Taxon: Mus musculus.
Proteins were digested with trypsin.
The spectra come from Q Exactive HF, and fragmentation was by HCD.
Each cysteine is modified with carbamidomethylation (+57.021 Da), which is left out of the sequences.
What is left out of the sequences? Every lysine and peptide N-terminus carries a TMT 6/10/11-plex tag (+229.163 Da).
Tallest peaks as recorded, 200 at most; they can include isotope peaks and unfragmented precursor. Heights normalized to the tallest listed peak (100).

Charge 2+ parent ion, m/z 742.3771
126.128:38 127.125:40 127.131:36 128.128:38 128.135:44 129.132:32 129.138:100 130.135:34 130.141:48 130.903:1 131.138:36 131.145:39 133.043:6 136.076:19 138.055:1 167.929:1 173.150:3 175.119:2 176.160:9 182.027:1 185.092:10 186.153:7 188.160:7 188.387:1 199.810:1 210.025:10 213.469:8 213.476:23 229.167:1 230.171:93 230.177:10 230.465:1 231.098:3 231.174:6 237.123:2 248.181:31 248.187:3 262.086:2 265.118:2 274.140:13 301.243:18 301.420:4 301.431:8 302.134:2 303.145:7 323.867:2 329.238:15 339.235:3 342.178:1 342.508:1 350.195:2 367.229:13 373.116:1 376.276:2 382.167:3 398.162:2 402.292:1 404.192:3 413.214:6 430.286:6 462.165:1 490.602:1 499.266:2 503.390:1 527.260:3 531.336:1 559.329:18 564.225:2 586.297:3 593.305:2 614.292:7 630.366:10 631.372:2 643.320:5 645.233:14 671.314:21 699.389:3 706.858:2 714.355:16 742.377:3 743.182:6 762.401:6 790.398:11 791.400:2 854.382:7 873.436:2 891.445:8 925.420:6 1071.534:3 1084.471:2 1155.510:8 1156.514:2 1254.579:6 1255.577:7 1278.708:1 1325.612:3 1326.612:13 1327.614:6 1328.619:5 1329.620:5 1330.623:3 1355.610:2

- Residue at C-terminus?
  Alanine, A.

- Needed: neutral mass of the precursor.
  The value is 1482.740 Da, the product of (m/z − 1.00728) and 2.

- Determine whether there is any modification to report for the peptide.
  No.

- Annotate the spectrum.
  274.140 -> y3, 593.305 -> y5, 854.382 -> y7, 925.420 -> y8, 1155.510 -> y10, 329.238 -> b1, 430.286 -> b2, 559.329 -> b3, 630.366 -> b4, 790.398 -> b5, 891.445 -> b6, 413.214 -> y4-NH3, 873.436 -> b6-H2O, 301.243 -> a1, 402.292 -> a2, 531.336 -> a3, 762.401 -> a5, 742.377 -> precursor(2+), 302.134 -> int(TEA), 462.165 -> int(TEAC), 133.043 -> imm. C(cam), 136.076 -> imm. Y, 230.171 -> tag ion, 126.128 -> reporter, 127.125 -> reporter, 127.131 -> reporter, 128.128 -> reporter, 128.135 -> reporter, 129.132 -> reporter, 129.138 -> reporter, 130.135 -> reporter, 130.141 -> reporter, 131.138 -> reporter, 131.145 -> reporter, 631.372 -> b4 M+1, 791.400 -> b5 M+1, 1156.514 -> y10 M+1

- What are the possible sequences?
  VTEACTYRPSA - secure

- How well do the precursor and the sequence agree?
  The computed m/z is 742.3743; the error is therefore +3.8 ppm.

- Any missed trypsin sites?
  There are none.